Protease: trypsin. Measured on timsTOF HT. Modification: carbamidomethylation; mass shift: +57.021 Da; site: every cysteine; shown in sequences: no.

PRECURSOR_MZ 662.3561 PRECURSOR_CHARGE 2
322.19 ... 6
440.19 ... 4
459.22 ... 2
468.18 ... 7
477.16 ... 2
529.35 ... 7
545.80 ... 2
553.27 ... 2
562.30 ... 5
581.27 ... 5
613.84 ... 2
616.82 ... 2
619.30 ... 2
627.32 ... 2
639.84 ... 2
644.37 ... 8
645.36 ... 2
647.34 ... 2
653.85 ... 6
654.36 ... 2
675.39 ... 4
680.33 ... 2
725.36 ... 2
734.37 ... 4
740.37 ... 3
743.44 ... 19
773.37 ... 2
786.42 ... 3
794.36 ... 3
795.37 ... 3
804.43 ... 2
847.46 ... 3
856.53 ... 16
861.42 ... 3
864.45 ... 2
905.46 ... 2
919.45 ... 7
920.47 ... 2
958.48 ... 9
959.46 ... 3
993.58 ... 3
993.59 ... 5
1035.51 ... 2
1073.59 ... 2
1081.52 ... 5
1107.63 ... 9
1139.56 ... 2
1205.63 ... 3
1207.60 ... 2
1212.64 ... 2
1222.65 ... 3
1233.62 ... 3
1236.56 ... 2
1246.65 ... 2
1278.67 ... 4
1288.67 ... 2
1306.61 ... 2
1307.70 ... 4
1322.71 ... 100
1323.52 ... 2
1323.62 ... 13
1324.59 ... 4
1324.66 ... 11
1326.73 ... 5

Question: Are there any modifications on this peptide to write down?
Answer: No, there is none to report.

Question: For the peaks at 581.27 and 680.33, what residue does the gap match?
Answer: Gap: 99.06 | Match: valine (V) | Residue mass: 99.07

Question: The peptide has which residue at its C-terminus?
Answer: Arginine, symbol R.

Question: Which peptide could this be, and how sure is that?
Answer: TDNHIVDQLIR (confidence 99%)

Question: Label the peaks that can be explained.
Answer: 743.44 [y6], 856.53 [y7], 1107.63 [y9], 644.37 [y5], 468.18 [b4], 529.35 [y4], 653.85 [parent-NH3++], 581.27 [b5], 440.19 [a4], 1222.65 [y10], 993.58 [y8], 795.37 [b7], 1205.63 [y10-NH3], 553.27 [a5], 680.33 [b6], 545.80 [y9-NH3++]

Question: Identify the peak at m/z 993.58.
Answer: The m/z 993.58 peak is y8, meaning the last 8 residues (HIVDQLIR), charge 1+.

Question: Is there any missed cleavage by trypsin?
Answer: Missed sites: 0.

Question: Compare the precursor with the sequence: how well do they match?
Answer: Calculated m/z: 662.3544; error: +2.6 ppm.

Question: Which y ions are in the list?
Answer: y4, y5, y6, y7, y8, y9 and y10.